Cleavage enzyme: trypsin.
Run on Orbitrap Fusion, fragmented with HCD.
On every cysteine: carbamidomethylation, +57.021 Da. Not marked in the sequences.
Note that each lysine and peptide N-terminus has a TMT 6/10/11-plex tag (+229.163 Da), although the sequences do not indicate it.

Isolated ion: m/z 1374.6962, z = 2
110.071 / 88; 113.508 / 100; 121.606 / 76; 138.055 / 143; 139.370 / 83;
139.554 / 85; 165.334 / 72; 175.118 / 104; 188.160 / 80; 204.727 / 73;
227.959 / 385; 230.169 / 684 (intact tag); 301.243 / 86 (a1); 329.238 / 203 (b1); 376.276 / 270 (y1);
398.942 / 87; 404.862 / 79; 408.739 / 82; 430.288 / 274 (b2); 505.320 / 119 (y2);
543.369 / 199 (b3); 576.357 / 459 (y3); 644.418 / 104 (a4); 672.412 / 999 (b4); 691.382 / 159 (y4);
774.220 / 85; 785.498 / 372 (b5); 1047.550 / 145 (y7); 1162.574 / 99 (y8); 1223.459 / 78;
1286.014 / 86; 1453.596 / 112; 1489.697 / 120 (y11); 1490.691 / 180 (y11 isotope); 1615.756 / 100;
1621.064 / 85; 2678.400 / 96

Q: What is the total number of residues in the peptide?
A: 20 residues in total.

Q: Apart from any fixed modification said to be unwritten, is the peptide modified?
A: No, none to report.

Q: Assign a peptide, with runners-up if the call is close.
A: VTIELPTFEPDDDNEIDAEK
Assignment confidence: firm
Other possibilities: none found

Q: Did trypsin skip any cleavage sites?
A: None.

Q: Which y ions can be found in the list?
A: y1, y2, y3, y4, y7, y8 and y11.

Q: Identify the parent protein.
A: RE29457p (CG32694-RD, E4NKK5), residues 153 to 172 (shared; other genes: 1).